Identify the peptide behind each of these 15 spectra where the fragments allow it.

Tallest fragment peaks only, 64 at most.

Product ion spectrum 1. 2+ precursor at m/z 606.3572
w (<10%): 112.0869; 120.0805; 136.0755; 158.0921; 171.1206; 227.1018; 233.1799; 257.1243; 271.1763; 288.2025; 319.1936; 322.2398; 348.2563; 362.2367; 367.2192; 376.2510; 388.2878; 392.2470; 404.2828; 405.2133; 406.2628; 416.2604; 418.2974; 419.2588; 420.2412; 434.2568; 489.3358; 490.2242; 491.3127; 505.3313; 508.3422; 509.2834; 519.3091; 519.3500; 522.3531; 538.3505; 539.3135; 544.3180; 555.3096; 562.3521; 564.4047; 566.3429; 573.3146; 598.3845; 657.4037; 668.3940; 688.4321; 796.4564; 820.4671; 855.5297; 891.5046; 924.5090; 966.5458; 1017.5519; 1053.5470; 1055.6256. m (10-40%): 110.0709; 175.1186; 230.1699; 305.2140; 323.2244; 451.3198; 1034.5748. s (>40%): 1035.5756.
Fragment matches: 175.12 y(1) | 288.20 y(2) | 416.26 y(3) | 544.32 y(4) | 404.28 b(1) | 505.33 b(2) | 668.39 b(3) | 796.46 b(4) | 924.51 b(5) | 158.09 y(1)-NH3 | 271.18 y(2)-NH3 | 112.09 imm R-NH3 | 136.08 imm Y | 305.21 cleaved tag
Peptide candidates:
- [TMTpro]-VTYQQLR - 0.98
Error: +0.3 ppm; Explained intensity: 19%; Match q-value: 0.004; Species: Mus musculus

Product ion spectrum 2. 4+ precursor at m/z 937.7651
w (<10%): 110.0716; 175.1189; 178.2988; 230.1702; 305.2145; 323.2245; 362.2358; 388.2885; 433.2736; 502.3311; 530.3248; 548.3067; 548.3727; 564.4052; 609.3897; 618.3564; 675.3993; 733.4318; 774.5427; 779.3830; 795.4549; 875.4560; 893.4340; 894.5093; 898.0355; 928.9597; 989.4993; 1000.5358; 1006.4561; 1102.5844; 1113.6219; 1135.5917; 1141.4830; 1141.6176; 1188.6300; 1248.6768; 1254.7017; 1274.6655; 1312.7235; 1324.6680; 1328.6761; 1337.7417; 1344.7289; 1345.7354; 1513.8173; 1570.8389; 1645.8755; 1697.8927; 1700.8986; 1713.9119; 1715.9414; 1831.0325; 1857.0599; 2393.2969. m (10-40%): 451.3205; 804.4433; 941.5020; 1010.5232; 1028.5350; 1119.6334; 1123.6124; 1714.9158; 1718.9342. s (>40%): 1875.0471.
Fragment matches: 451.32 y(1) | 609.39 y(3) | 795.45 y(5) | 1119.63 y(8) | 2393.30 y(17) | 433.27 b(2) | 675.40 b(4) | 804.44 b(5) | 941.50 b(6) | 1028.54 b(7) | 1141.62 b(8) | 1254.70 b(9) | 1188.63 y(17)-NH3++ | 1010.52 b(7)-H2O | 1123.61 b(8)-H2O | 1337.74 b(10)-H2O | 1000.54 a(7) | 1113.62 a(8) | 110.07 imm H | 305.21 cleaved tag
Peptide candidates:
- [TMTpro]-AGELEHSLLTPDATTQNNK[TMTpro]PQVGEGTK[TMTpro] - 0.98
Error: +1.4 ppm; Explained intensity: 36%; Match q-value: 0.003; Species: Mus musculus

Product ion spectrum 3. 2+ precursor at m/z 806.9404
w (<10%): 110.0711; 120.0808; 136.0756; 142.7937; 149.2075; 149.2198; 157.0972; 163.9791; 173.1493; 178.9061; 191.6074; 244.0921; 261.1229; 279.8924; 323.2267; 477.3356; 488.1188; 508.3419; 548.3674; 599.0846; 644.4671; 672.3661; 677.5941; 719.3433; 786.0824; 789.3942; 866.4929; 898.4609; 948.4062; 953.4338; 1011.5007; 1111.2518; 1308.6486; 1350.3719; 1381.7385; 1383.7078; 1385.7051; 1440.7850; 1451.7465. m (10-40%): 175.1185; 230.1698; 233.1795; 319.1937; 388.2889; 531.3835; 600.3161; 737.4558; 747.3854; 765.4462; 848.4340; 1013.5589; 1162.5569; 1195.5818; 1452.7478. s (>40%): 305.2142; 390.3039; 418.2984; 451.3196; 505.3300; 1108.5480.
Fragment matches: 451.32 y(1) | 600.32 y(2) | 747.39 y(3) | 848.43 y(4) | 1011.50 y(5) | 1108.55 y(6) | 1195.58 y(7) | 418.30 b(1) | 505.33 b(2) | 765.45 b(4) | 866.49 b(5) | 1013.56 b(6) | 1162.56 b(7) | 390.30 a(1) | 477.34 a(2) | 737.46 a(4) | 261.12 int(PY) | 120.08 imm F | 136.08 imm Y | 305.21 cleaved tag
Peptide candidates:
- [+304.2071]-ISPYTFC[+45.9877]K[+304.2071] - 0.90
Species: Mus musculus

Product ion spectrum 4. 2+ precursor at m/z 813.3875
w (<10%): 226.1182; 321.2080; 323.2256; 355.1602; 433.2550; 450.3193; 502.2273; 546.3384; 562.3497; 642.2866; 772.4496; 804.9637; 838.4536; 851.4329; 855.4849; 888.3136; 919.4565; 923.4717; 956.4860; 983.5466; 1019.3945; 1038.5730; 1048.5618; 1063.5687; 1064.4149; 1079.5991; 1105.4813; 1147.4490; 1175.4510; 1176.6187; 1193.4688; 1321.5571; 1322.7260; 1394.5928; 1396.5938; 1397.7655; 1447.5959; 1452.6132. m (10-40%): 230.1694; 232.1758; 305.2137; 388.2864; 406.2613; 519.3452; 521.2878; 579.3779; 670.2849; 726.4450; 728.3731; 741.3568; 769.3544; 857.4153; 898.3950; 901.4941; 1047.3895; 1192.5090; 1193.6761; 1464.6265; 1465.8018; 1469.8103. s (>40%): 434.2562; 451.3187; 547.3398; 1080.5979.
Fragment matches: 451.32 y(1) | 579.38 y(2) | 728.37 y(3) | 857.42 y(4) | 956.49 y(5) | 1105.48 y(6) | 1192.51 y(7) | 434.26 b(1) | 521.29 b(2) | 670.28 b(3) | 769.35 b(4) | 898.40 b(5) | 1047.39 b(6) | 1175.45 b(7) | 562.35 y(2)-NH3 | 406.26 a(1) | 642.29 a(3) | 741.36 a(4) | 1019.39 a(6) | 1147.45 a(7) | 305.21 cleaved tag
Peptide candidates:
- [+304.2071]-ESC[+45.9877]VEC[+45.9877]QK[+304.2071] - 0.90
Species: Mus musculus

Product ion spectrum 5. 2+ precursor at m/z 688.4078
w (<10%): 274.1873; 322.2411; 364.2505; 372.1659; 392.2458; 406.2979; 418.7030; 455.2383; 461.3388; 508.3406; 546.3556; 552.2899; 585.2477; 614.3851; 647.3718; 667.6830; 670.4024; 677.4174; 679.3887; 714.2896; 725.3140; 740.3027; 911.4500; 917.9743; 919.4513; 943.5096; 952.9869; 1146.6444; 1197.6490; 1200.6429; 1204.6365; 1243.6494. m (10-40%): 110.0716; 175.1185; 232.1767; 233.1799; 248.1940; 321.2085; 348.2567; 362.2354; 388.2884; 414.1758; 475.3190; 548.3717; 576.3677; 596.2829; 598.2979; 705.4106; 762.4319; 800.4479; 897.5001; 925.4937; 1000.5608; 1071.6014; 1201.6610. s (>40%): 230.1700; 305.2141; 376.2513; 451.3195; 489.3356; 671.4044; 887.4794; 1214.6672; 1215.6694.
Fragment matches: 451.32 y(1) | 614.39 y(2) | 671.40 y(3) | 800.45 y(4) | 887.48 y(5) | 1000.56 y(6) | 376.25 b(1) | 489.34 b(2) | 576.37 b(3) | 705.41 b(4) | 762.43 b(5) | 925.49 b(6) | 348.26 a(1) | 461.34 a(2) | 548.37 a(3) | 677.42 a(4) | 897.50 a(6) | 305.21 cleaved tag
Peptide candidates:
- [TMTpro]-AISEGYK[TMTpro] - 0.99
Error: +0.5 ppm; Explained intensity: 48%; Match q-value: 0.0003; Species: Mus musculus

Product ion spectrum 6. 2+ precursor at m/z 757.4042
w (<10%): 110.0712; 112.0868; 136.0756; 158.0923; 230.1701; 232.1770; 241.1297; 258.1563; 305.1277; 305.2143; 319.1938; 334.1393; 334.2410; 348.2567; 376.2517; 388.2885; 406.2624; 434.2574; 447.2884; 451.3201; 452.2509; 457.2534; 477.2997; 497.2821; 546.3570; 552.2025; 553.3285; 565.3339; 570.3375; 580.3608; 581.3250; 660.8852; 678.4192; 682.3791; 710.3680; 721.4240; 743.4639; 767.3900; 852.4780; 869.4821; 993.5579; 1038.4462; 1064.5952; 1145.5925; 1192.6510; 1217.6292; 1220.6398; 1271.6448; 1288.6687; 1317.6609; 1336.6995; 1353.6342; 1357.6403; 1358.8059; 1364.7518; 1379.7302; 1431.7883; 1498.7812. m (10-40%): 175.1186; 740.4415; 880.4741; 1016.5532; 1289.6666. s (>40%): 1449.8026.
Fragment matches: 175.12 y(1) | 434.26 b(1) | 581.33 b(2) | 710.37 b(3) | 767.39 b(4) | 880.47 b(5) | 993.56 b(6) | 1064.60 b(7) | 1192.65 b(8) | 158.09 y(1)-NH3 | 258.16 y(2)-CH4SO | 305.13 y(2)-NH3 | 457.25 y(4)-CH4SO | 570.34 y(5)-CH4SO | 740.44 y(7)-CH4SO | 869.48 y(8)-CH4SO | 1016.55 y(9)-CH4SO | 406.26 a(1) | 553.33 a(2) | 682.38 a(3) | 852.48 a(5) | 334.14 int(FEG) | 112.09 imm R-NH3 | 305.21 cleaved tag
Peptide candidates:
- [TMTpro]-EFEGLLAQM[Oxidation]R - 0.99
Error: +0.5 ppm; Explained intensity: 36%; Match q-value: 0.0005; Species: Mus musculus

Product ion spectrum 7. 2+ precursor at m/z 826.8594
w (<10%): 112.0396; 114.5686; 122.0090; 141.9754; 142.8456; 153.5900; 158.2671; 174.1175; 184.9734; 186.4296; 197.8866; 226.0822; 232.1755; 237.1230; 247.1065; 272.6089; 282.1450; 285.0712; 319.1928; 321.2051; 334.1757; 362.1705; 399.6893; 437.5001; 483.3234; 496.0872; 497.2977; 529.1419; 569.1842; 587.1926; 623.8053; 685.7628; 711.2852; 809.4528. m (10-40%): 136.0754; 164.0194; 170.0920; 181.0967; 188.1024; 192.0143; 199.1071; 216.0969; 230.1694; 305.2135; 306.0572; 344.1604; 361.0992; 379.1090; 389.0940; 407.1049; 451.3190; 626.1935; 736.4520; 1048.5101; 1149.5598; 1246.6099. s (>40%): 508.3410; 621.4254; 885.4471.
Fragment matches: 451.32 y(1) | 508.34 y(2) | 621.43 y(3) | 736.45 y(4) | 885.45 y(5) | 1048.51 y(6) | 1149.56 y(7) | 1246.61 y(8) | 623.81 y(8)++ | 192.01 b(1) | 306.06 b(2) | 407.10 b(3) | 389.09 b(3)-H2O | 587.19 b(5)-H2O | 164.02 a(1) | 379.11 a(3) | 181.10 int(TP-H2O) | 188.10 int(NT-CO) | 199.11 int(TP) | 216.10 int(NT) | 344.16 int(PTY-H2O) | 362.17 int(PTY) | 529.14 int(TYC[+45.9877]D) | 626.19 int(PTYC[+45.9877]D) | 136.08 imm Y | 305.21 cleaved tag
Peptide candidates:
- [+42.0106]-C[+45.9877]NTPTYC[+45.9877]DLGK[+304.2071] - 0.90
Species: Mus musculus

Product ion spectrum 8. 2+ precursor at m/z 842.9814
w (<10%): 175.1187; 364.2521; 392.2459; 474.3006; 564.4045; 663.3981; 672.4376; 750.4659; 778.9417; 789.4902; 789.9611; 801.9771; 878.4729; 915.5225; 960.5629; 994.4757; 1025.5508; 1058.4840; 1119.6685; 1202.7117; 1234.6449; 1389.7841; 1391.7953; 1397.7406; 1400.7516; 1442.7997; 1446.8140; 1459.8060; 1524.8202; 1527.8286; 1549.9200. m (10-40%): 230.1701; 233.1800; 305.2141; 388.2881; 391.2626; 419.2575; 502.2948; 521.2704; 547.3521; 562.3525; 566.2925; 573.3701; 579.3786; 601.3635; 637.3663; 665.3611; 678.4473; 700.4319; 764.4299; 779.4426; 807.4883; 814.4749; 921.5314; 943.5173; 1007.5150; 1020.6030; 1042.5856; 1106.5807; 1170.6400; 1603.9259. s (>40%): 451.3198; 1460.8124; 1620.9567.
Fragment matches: 451.32 y(1) | 579.38 y(2) | 678.45 y(3) | 807.49 y(4) | 921.53 y(5) | 1020.60 y(6) | 1119.67 y(7) | 419.26 b(1) | 566.29 b(2) | 665.36 b(3) | 764.43 b(4) | 878.47 b(5) | 1007.52 b(6) | 1106.58 b(7) | 1234.64 b(8) | 562.35 y(2)-NH3 | 502.29 y(6)-NH3++ | 1202.71 y(8)-CH4SO | 601.36 b(3)-CH4SO | 700.43 b(4)-CH4SO | 814.47 b(5)-CH4SO | 943.52 b(6)-CH4SO | 1042.59 b(7)-CH4SO | 1170.64 b(8)-CH4SO | 391.26 a(1) | 637.37 a(3) | 305.21 cleaved tag
Peptide candidates:
- [TMTpro]-NM[Oxidation]VVNEVQK[TMTpro] - 0.99
Error: +0.5 ppm; Explained intensity: 53%; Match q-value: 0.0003; Species: Mus musculus

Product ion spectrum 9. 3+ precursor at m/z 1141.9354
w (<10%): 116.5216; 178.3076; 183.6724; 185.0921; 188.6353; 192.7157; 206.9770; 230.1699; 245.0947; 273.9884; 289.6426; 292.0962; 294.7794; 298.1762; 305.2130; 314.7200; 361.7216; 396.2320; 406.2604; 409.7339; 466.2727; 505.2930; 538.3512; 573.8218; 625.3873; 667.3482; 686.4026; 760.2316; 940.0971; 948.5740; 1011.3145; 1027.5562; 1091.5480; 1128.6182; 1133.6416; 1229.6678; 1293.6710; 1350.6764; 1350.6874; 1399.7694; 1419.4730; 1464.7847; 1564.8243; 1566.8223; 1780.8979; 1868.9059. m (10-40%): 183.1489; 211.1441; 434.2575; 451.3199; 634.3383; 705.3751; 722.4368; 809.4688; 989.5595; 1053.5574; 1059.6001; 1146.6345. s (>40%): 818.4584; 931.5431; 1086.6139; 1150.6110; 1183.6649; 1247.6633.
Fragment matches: 451.32 y(1) | 538.35 y(2) | 625.39 y(3) | 722.44 y(4) | 361.72 y(4)++ | 809.47 y(5) | 1053.56 y(7) | 1150.61 y(8) | 1247.66 y(9) | 434.26 b(1) | 505.29 b(2) | 634.34 b(3) | 705.38 b(4) | 818.46 b(5) | 931.54 b(6) | 1059.60 b(7) | 1146.63 b(8) | 1293.67 b(9) | 1350.69 b(10) | 1564.82 b(12) | 1780.90 b(14) | 396.23 y(5)-H2O++ | 989.56 y(7)-CH4SO | 1086.61 y(8)-CH4SO | 1183.66 y(9)-CH4SO | 1128.62 b(8)-H2O | 1229.67 b(9)-CH4SO | 1399.77 b(11)-CH4SO | 406.26 a(1) | 183.15 int(PI-CO) | 185.09 int(SP) | 211.14 int(PI) | 245.09 int(PM[Oxidation]) | 292.10 int(SM[Oxidation]G) | 298.18 int(SPI) | 305.21 cleaved tag
Peptide candidates:
- [TMTpro]-EAEALLQSM[Oxidation]GLTTDSPIVPPPM[Oxidation]SPSSK[TMTpro] - 0.99
Error: +1.0 ppm; Explained intensity: 86%; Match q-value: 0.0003; Species: Mus musculus

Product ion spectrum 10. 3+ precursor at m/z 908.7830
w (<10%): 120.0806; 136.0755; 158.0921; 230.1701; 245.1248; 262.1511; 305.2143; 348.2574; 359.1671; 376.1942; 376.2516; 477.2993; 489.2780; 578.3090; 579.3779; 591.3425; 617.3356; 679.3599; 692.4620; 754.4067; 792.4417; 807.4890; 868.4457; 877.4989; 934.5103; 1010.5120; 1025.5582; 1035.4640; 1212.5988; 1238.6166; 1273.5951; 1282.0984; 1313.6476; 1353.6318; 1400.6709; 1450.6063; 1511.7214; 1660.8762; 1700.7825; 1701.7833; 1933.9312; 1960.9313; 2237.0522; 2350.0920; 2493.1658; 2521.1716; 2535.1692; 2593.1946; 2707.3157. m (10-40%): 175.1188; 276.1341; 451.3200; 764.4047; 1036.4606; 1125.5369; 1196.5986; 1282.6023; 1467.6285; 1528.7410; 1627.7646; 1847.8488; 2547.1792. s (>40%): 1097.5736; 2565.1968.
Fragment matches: 175.12 y(1) | 262.15 y(2) | 376.19 y(3) | 489.28 y(4) | 617.34 y(5) | 764.40 y(6) | 934.51 y(8) | 1097.57 y(9) | 1212.60 y(10) | 1313.65 y(11) | 1400.67 y(12) | 1528.74 y(13) | 1700.78 y(15) | 376.25 b(1) | 477.30 b(2) | 591.34 b(3) | 754.41 b(4) | 868.45 b(5) | 1196.60 b(8) | 1627.76 b(12) | 1847.85 b(14) | 1960.93 b(15) | 158.09 y(1)-NH3 | 245.12 y(2)-NH3 | 359.17 y(3)-NH3 | 1511.72 y(13)-NH3 | 348.26 a(1) | 276.13 int(FQ) | 120.08 imm F | 136.08 imm Y | 305.21 cleaved tag | 1701.78 y(15) 13C
Peptide candidates:
- [TMTpro]-ATNYNRGDQSTDYGIFQINSR - 0.99
Error: +1.7 ppm; Explained intensity: 48%; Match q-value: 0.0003; Species: Mus musculus

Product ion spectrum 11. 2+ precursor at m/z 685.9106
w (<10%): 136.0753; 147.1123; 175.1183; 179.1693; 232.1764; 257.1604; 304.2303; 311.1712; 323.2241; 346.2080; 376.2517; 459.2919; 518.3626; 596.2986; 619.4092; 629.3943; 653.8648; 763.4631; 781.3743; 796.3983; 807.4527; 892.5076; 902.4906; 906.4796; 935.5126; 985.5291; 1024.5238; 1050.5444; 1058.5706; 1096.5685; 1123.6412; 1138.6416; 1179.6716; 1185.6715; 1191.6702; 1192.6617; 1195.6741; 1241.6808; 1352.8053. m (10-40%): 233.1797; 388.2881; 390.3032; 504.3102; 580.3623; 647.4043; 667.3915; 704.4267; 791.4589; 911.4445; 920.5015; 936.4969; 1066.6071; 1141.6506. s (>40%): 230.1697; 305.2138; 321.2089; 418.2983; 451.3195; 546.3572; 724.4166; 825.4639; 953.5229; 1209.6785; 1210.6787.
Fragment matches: 451.32 y(1) | 580.36 y(2) | 667.39 y(3) | 724.42 y(4) | 825.46 y(5) | 953.52 y(6) | 418.30 b(1) | 546.36 b(2) | 647.40 b(3) | 704.43 b(4) | 791.46 b(5) | 920.50 b(6) | 807.45 y(5)-H2O | 935.51 y(6)-H2O | 936.50 y(6)-NH3 | 629.39 b(3)-H2O | 902.49 b(6)-H2O | 390.30 a(1) | 518.36 a(2) | 619.41 a(3) | 763.46 a(5) | 892.51 a(6) | 305.21 cleaved tag
Peptide candidates:
- [TMTpro]-LQTGSEK[TMTpro] - 0.99
Error: +0.3 ppm; Explained intensity: 54%; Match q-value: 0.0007; Species: Mus musculus

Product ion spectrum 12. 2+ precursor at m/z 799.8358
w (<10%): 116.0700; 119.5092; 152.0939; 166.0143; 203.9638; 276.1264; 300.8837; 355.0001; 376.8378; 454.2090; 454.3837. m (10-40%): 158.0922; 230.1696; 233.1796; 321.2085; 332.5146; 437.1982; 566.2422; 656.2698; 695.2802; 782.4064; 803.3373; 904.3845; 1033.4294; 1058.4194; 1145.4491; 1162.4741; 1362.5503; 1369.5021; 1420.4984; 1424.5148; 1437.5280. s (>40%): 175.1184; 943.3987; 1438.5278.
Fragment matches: 175.12 y(1) | 437.20 y(3) | 566.24 y(4) | 695.28 y(5) | 943.40 y(7) | 1058.42 y(8) | 1145.45 y(9) | 454.21 b(1) | 656.27 b(3) | 803.34 b(4) | 904.38 b(5) | 1033.43 b(6) | 1162.47 b(7) | 158.09 y(1)-NH3
Peptide candidates:
- [+304.2071]-C[+45.9877]SDFTEEIC[+45.9877]R - 0.90
Species: Mus musculus

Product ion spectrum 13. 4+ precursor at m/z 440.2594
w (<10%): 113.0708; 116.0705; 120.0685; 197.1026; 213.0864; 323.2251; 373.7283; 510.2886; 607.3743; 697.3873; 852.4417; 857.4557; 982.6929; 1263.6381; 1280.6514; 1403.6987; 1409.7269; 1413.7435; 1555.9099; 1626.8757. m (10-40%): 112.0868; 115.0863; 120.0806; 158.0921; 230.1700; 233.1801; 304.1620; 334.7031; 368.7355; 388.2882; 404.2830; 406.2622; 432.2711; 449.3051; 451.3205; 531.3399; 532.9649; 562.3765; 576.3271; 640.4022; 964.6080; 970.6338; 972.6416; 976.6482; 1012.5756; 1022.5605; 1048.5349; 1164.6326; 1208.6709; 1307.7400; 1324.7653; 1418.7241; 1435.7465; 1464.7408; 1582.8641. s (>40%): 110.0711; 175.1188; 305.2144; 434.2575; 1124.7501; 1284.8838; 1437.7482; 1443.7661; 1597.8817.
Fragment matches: 175.12 y(1) | 304.16 y(2) | 368.74 y(3)++ | 1012.58 y(5) | 1324.77 y(8) | 434.26 b(1) | 373.73 b(4)++ | 1022.56 b(6) | 158.09 y(1)-NH3 | 576.33 y(6)-NH3++ | 1208.67 y(7)-NH3 | 1307.74 y(8)-NH3 | 406.26 a(1) | 112.09 imm R-NH3 | 120.08 imm F | 305.21 cleaved tag
Peptide candidates:
- [TMTpro]-EVGRFEK[TMTpro]ER - 0.98
Error: +0.2 ppm; Explained intensity: 34%; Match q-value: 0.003; Species: Mus musculus

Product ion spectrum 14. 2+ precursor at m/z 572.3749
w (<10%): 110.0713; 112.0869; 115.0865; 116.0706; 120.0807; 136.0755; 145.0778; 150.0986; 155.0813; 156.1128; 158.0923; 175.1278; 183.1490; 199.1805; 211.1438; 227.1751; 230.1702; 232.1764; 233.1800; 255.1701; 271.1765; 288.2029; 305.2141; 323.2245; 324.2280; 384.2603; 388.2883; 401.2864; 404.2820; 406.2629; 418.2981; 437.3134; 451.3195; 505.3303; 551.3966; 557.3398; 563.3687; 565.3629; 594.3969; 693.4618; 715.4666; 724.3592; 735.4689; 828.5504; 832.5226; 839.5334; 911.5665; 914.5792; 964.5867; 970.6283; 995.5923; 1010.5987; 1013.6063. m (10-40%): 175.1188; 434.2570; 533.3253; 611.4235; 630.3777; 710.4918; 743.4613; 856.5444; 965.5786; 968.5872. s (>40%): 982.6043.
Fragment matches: 175.12 y(1) | 288.20 y(2) | 401.29 y(3) | 611.42 y(5) | 710.49 y(6) | 434.26 b(1) | 533.33 b(2) | 630.38 b(3) | 743.46 b(4) | 856.54 b(5) | 158.09 y(1)-NH3 | 271.18 y(2)-NH3 | 384.26 y(3)-NH3 | 594.40 y(5)-NH3 | 693.46 y(6)-NH3 | 406.26 a(1) | 505.33 a(2) | 715.47 a(4) | 828.55 a(5) | 563.37 parent-H2O++ | 183.15 int(PL-CO) | 199.18 int(LL-CO) | 211.14 int(PL) | 227.18 int(LL) | 324.23 int(PLL) | 437.31 int(PLLL) | 112.09 imm R-NH3 | 305.21 cleaved tag
Peptide candidates:
- [TMTpro]-EVPLLLR - 0.50
- [TMTpro]-EVPLLIR - 0.50
Leucine and isoleucine cannot be told apart here.

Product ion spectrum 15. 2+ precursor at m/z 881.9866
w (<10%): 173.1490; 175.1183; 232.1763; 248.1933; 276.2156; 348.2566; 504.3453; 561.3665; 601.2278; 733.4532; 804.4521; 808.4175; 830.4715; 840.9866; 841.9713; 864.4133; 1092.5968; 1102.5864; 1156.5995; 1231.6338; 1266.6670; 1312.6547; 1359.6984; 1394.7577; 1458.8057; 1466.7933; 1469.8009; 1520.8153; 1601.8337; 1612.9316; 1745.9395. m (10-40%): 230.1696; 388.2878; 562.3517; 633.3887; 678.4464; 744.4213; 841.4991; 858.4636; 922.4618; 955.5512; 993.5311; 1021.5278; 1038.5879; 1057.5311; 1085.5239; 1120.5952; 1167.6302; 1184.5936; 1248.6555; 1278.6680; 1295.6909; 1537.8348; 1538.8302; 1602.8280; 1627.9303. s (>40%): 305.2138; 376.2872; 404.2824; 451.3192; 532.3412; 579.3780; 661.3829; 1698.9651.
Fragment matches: 451.32 y(1) | 579.38 y(2) | 678.45 y(3) | 955.55 y(5) | 1102.59 y(6) | 1231.63 y(7) | 1359.70 y(8) | 404.28 b(1) | 532.34 b(2) | 661.38 b(3) | 808.42 b(4) | 922.46 b(5) | 1085.52 b(6) | 1184.59 b(7) | 1312.65 b(8) | 561.37 y(2)-H2O | 562.35 y(2)-NH3 | 1038.59 y(6)-CH4SO | 1167.63 y(7)-CH4SO | 1295.69 y(8)-CH4SO | 744.42 b(4)-CH4SO | 858.46 b(5)-CH4SO | 1021.53 b(6)-CH4SO | 1120.60 b(7)-CH4SO | 1248.66 b(8)-CH4SO | 376.29 a(1) | 504.35 a(2) | 633.39 a(3) | 1057.53 a(6) | 1156.60 a(7) | 305.21 cleaved tag
Peptide candidates:
- [TMTpro]-VQEM[Oxidation]NYVQK[TMTpro] - 0.99
Error: +0.3 ppm; Explained intensity: 65%; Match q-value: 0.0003; Species: Mus musculus

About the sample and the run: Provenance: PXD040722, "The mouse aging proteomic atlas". The biological material was derived from Mus musculus. Peptides were produced with trypsin as the protease. Which instrument? Orbitrap Fusion Lumos.